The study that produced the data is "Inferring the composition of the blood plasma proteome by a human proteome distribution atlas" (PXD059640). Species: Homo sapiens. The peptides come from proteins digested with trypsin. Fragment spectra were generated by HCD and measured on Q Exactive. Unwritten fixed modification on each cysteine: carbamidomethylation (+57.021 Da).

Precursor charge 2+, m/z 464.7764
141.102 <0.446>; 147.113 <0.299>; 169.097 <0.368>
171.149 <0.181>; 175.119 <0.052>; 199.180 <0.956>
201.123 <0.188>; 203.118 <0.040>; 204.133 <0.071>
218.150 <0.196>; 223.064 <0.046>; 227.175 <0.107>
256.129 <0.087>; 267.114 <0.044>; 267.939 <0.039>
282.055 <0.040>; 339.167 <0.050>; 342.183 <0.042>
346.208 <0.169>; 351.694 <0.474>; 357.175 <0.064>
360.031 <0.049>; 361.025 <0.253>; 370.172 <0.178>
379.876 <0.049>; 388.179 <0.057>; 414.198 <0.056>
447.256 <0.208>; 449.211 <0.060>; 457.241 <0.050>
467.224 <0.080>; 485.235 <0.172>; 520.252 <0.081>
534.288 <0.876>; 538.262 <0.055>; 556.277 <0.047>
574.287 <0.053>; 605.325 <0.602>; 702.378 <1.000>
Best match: IIPASTGAAK [0.99]
Molecular formula: C41H73N11O13 | Precursor mass error: -0.7 ppm | Residues the ladder does not order: G7-A8
Peak annotations:
141.102 <0.446> = internal-PA-CO; 147.113 <0.299> = y1; 169.097 <0.368> = internal-PA
171.149 <0.181> = ?; 175.119 <0.052> = ?; 199.180 <0.956> = a2
201.123 <0.188> = y2-NH3; 203.118 <0.040> = ?; 204.133 <0.071> = ?
218.150 <0.196> = y2; 223.064 <0.046> = ?; 227.175 <0.107> = b2
256.129 <0.087> = internal-PAS; 267.114 <0.044> = ?; 267.939 <0.039> = ?
282.055 <0.040> = ?; 339.167 <0.050> = ?; 342.183 <0.042> = ?
346.208 <0.169> = y4; 351.694 <0.474> = y8²⁺; 357.175 <0.064> = internal-PAST
360.031 <0.049> = ?; 361.025 <0.253> = ?; 370.172 <0.178> = ?
379.876 <0.049> = ?; 388.179 <0.057> = ?; 414.198 <0.056> = internal-PASTG
447.256 <0.208> = y5; 449.211 <0.060> = ?; 457.241 <0.050> = ?
467.224 <0.080> = ?; 485.235 <0.172> = internal-PASTGA; 520.252 <0.081> = ?
534.288 <0.876> = y6; 538.262 <0.055> = ?; 556.277 <0.047> = ?
574.287 <0.053> = ?; 605.325 <0.602> = y7; 702.378 <1.000> = y8